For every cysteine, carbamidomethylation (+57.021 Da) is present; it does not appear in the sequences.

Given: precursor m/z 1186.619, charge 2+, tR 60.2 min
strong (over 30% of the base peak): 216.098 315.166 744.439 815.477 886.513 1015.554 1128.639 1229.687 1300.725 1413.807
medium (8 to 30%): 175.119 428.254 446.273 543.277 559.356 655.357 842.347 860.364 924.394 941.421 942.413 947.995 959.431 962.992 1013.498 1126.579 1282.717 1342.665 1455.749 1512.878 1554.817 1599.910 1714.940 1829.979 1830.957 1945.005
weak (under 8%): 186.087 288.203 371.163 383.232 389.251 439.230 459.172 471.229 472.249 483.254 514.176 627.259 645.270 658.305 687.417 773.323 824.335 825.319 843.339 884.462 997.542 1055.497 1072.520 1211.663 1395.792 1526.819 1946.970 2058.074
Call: TNVLDDDSVLATIEAAGQLGTLR - very strong, 99%
Modifications: none; Molecular formula: C100H170N28O38; Calculated mass: 2371.2231 Da; Bonds covered: 21 of 22; Source protein: 3-hydroxyacyl-CoA dehydrogenase type II (Short-chain type dehydrogenase/reductase) (FRAAL3518, Q0RJZ9); Residues: 58-80; Observed mass: 2371.223 Da
Peaks accounted for: 175.119 is y1, 288.203 is y2, 389.251 is y3, 446.273 is y4, 559.356 is y5, 687.417 is y6, 744.439 is y7, 815.477 is y8, 886.513 is y9, 1015.554 is y10, 1128.639 is y11, 1229.687 is y12, 1300.725 is y13, 1413.807 is y14, 1512.878 is y15, 1599.910 is y16, 1714.940 is y17, 1945.005 is y19, 2058.074 is y20, 216.098 is b2, 315.166 is b3, 428.254 is b4, 543.277 is b5, 658.305 is b6, 860.364 is b8, 959.431 is b9, 1072.520 is b10, 997.542 is y10-H2O, 1282.717 is y13-H2O, 1395.792 is y14-H2O, 842.347 is b8-H2O, 843.339 is b8-NH3, 941.421 is b9-H2O, 942.413 is b9-NH3, 1055.497 is b10-NH3, 186.087 is int GQ, 459.172 is int LDDD

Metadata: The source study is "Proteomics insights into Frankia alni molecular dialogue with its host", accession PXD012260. Source organism: Frankia alni ACN14a. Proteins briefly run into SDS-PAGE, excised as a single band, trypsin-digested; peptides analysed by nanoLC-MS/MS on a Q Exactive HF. The sample: strain: ACN14a. Proteolysis was carried out with trypsin.